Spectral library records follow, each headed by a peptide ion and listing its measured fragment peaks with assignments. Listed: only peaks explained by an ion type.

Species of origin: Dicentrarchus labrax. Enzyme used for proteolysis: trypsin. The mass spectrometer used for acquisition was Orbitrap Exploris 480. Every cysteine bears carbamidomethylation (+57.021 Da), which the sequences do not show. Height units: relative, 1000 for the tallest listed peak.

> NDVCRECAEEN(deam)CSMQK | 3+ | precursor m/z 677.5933
(129.1025, 524) "y1-H2O"
(130.0858, 201) "y1-NH3"
(133.0433, 259) "immonium C(cam)"
(147.1133, 506) "y1"
(202.0820, 412) "a2"
(230.0776, 1000) "b2"
(258.1442, 234) "y2-NH3"
(275.1714, 225) "y2"
(329.1464, 167) "b3"
(406.2081, 175) "y3"
(493.2471, 158) "y4"
(653.2758, 500) "y5"
(768.3021, 321) "y6"
(851.8139, 545) "y13^2"
(897.3535, 481) "y7"
(901.3544, 593) "y14^2"
(958.8729, 311) "y15^2"
(1008.3864, 144) "y8-H2O"
(1026.3872, 276) "y8"
Conf.: near certain